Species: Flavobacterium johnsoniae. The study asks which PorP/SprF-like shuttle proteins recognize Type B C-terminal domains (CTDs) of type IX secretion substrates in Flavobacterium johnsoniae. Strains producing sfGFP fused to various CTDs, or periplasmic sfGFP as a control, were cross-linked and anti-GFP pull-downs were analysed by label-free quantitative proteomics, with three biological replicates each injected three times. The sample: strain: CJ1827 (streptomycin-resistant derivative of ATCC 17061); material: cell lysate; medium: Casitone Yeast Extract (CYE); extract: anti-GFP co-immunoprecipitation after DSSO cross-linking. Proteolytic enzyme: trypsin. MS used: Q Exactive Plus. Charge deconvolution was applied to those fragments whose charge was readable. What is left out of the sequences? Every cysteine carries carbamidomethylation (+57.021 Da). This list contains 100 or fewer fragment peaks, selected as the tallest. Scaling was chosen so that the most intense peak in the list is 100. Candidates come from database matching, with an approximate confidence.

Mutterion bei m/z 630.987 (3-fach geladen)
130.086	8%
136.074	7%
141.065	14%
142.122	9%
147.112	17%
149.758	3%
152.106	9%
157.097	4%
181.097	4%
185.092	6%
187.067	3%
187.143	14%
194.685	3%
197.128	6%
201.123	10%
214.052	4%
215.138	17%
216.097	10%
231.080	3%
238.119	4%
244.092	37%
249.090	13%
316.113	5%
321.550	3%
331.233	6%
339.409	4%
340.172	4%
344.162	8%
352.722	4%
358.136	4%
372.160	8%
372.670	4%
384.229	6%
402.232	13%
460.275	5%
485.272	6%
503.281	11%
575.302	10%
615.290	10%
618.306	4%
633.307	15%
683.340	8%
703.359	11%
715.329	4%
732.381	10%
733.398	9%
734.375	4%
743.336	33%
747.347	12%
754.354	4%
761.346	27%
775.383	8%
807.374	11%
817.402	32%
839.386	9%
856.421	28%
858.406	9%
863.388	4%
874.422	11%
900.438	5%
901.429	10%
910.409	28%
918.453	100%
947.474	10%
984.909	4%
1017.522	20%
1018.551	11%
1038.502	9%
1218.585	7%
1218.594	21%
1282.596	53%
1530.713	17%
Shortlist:
1. ELM(ox)KDQLVTNQDEALK (very high)
PTMs: oxidation on M3; Elemental formula: C79H135N21O30S; Cleavages seen: 9 of 15; Protein match: Iron complex outermembrane recepter protein (SAMN05444388_11291, A0A1M5TY00)
Marked peaks:
147.11,y1 +K
331.23,y3 +AL
460.28,y4 +E
575.30,y5 +D
703.36,y6 +Q
817.40,y7 +N
918.45,y8 +T
1017.52,y9 +V
761.35,b6
130.09,y1-NH3
900.44,y8-H2O
901.43,y8-NH3
372.16,b3-H2O
743.34,b6-H2O
856.42,b7-H2O
807.37,b14-H2O 2+
215.14,a2
201.12,internal VT
216.10,internal TN
244.09,internal DQ
316.11,internal DEA
358.14,internal NQD
485.27,internal KDQL